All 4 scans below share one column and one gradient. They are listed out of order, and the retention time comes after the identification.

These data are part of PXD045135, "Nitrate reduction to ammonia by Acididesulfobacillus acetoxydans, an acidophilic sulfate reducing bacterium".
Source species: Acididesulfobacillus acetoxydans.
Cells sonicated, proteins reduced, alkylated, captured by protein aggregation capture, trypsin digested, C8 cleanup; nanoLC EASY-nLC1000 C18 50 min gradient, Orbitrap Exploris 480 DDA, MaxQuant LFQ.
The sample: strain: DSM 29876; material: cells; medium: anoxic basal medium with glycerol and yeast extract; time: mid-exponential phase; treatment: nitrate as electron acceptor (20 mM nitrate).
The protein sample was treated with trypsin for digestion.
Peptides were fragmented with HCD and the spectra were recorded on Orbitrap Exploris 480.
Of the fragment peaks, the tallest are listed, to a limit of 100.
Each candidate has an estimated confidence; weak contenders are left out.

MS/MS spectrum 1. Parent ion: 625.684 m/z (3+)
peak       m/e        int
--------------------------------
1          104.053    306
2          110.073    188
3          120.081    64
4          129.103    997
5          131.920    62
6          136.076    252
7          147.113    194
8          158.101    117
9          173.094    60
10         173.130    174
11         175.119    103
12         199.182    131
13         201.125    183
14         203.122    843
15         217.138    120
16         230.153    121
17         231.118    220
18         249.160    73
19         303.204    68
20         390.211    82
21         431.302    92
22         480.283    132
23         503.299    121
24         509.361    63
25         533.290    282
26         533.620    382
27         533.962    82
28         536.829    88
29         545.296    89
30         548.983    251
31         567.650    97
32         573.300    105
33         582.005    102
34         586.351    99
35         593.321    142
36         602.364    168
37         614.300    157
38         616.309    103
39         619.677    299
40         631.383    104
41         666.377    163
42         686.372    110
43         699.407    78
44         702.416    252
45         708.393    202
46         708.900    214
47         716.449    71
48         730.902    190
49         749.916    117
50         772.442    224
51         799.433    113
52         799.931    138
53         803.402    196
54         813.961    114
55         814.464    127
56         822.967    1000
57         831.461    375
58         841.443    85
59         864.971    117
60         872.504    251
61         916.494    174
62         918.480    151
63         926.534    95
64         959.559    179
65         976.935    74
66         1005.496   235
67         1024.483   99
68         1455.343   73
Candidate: MVTKEDVLKEAAEKGVK
How sure: 99%
Fragment ions:
  822.967 y15^2
  129.103 y1-H2O
  203.122 a2
  831.461 y8
  104.053 imm M
  619.677 parent-H2O^3
  702.416 y7
  548.983 y15^3
  872.504 y16^2
  772.442 y14^2
  231.118 b2
  708.900 y13^2 isotope
  708.393 y13^2
  803.402 b7
  147.113 y1
  201.125 int(VT)
  959.559 y9
  173.130 int(VT-CO)
  916.494 b8
  480.283 y9^2
  814.464 y15-NH3^2
  230.153 int(TK)
  864.971 b16^2
  813.961 y15-H2O^2
  631.383 y6
  582.005 y16^3
  586.351 y11^2
  431.302 y4
  536.829 y10^2
  303.204 y3
Eluted at 17.5 min

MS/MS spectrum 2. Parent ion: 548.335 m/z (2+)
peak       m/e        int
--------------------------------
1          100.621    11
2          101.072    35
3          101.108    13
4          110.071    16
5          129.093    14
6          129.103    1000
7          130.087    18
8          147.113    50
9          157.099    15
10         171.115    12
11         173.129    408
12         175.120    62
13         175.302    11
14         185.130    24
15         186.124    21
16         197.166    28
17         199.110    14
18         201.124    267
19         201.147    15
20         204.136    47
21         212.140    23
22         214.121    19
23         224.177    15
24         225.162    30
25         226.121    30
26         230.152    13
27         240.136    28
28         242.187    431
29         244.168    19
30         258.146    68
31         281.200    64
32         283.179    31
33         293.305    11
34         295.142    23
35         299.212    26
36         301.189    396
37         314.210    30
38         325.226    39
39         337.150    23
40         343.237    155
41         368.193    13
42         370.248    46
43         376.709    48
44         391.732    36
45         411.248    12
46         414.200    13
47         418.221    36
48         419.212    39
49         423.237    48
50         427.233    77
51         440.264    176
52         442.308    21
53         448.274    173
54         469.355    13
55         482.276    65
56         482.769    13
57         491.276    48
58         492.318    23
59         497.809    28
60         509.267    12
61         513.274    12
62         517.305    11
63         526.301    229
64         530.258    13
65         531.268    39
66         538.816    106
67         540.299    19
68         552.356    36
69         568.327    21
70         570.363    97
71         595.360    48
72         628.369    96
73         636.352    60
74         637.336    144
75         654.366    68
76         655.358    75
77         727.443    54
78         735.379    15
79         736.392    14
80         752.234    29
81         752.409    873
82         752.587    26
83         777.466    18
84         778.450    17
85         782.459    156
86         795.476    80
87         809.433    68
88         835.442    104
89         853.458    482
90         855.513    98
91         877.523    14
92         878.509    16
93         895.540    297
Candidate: TVLKQPQPGK
How sure: 99%
Fragment ions:
  129.103 y1-H2O
  173.129 a2
  301.189 y3
  895.540 y8
  201.124 b2
  526.301 y5
  448.274 y8^2
  782.459 y7
  637.336 y6-NH3
  570.363 b5
  795.476 b7
  654.366 y6
  482.276 int(KQPQ)
  147.113 y1
  204.136 y2
  370.248 int(LKQ)
  552.356 b5-H2O
  391.732 y7^2
  101.072 imm Q
  283.179 y3-H2O
  314.210 b3
  497.809 y9^2
  442.308 b4
  186.124 y2-H2O
  777.466 b7-H2O
  130.087 y1-NH3
  778.450 b7-NH3
  878.509 y8-NH3
  101.108 imm K
Another precursor seems to contribute: LKTPSQPPAR (2+, m/z 547.82): y1 175.120, b2 242.187, b3 343.237, y4 440.264, y5 568.327, y6 655.358, y7 752.409, y8 853.458
Eluted at 6.0 min

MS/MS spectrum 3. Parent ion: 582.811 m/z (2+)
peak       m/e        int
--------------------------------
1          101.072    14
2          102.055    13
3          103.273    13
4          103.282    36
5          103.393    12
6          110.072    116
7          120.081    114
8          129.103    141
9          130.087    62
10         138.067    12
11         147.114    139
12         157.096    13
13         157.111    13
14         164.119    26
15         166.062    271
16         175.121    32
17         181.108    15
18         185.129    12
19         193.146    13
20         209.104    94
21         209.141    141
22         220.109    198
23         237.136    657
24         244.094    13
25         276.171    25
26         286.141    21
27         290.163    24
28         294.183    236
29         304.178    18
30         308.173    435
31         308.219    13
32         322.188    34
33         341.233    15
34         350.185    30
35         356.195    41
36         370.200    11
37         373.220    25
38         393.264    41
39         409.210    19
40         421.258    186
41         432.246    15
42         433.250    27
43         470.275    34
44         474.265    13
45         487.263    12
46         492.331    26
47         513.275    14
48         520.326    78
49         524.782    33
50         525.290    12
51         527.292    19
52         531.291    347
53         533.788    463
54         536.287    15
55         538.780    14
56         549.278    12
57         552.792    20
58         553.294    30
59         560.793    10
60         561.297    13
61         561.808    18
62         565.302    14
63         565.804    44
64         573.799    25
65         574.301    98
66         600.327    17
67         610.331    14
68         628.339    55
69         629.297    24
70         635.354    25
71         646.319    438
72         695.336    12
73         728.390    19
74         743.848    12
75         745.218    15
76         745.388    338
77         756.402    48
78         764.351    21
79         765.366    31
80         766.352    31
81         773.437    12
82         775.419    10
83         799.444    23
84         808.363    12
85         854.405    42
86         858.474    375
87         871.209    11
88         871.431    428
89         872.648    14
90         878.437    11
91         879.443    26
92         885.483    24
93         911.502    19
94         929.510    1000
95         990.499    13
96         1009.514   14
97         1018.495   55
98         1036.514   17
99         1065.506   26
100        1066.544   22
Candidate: RLAEGTQDFK
How sure: 99%
Fragment ions:
  871.431 b8
  294.183 y2
  129.103 y1-H2O
  147.114 y1
  120.081 imm F
  574.301 parent-NH3^2
  130.087 y1-NH3
  628.339 b6
  1018.495 b9
  756.402 b7
  854.405 b8-NH3
  470.275 b4
  573.799 parent-H2O^2
  276.171 y2-H2O
  527.292 b5
  409.210 y3
  341.233 b3
  101.072 imm Q
  610.331 b6-H2O
  990.499 y9-H2O
  102.055 imm E
  695.336 y6
Eluted at 9.0 min

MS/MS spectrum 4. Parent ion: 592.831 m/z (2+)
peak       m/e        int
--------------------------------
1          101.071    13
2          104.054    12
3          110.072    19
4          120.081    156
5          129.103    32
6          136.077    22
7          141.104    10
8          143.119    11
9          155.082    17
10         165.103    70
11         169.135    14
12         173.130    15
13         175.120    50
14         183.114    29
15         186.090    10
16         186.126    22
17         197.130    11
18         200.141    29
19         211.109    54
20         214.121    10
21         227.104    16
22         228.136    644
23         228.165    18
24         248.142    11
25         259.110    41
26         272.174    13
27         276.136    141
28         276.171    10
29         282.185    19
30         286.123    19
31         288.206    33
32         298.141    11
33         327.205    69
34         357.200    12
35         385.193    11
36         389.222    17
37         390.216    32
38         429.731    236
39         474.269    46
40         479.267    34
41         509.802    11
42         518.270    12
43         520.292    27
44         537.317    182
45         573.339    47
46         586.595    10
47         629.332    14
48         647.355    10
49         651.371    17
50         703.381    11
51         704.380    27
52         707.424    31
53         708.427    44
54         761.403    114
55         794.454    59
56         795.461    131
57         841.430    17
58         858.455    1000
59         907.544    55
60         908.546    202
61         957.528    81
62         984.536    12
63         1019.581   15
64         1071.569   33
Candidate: INVPGMVGELR
How sure: 99%
Fragment ions:
  858.455 y8
  228.136 b2
  429.731 y8^2
  761.403 y7
  957.528 y9
  327.205 b3
  211.109 b2-NH3
  175.120 y1
  573.339 y5
  474.269 y4
  479.267 y9^2
  288.206 y2
  1071.569 y10
  200.141 a2
  704.380 y6
  186.126 int(NV-CO)
  286.123 int(PGM)
  841.430 y8-NH3
  155.082 int(PG)
  169.135 int(VP-CO)
  104.054 imm M
  385.193 int(VPGM)
  197.130 int(VP)
  214.121 int(NV)
Another precursor seems to contribute: FQLSGIPPAPR (2+, m/z 591.84): y2 272.174, b2 276.136, b3 389.222, y5 537.317, y7 707.424, y8 794.454, y9 907.544
Eluted at 28.5 min